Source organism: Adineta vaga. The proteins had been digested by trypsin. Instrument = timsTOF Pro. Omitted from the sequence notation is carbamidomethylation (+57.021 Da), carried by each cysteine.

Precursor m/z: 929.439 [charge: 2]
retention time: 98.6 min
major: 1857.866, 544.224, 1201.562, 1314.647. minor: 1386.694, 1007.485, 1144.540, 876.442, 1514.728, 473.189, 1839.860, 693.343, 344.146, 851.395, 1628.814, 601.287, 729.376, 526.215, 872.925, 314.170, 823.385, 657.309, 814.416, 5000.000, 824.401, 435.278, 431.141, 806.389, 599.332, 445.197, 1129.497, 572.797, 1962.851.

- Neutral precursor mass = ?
  A neutral mass of 1856.863 Da follows from (m/z − 1.00728) × 2.

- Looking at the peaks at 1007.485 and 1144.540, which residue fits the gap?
  The gap is 137.055, which matches histidine (H), residue mass 137.059.

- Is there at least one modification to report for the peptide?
  No reportable modification.

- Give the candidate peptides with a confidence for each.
  DDLEALGHMFMYFLR, confident, 99%

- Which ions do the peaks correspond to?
  729.376: y5+, 876.442: y6+, 1007.485: y7+, 1144.540: y8+, 1201.562: y9+, 601.287: y9++, 1314.647: y10+, 693.343: y11++, 1514.728: y12+, 814.416: y13++, 344.146: b3+, 473.189: b4+, 544.224: b5+, 657.309: b6+, 851.395: b8+, 1129.497: b10+, 526.215: b5-H2O+, 1857.866: precursor+, 314.170: int(LEA)

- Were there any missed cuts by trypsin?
  No.

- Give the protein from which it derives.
  Protein kinase domain-containing protein (XAT740_LOCUS45374, A0A815Z408, Adineta ricciae), residues 275 to 289 (other genes whose proteins hold it: 16).

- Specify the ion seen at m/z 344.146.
  That's b3+ at m/z 344.146, in other words the first 3 residues (DDL), charge 1+.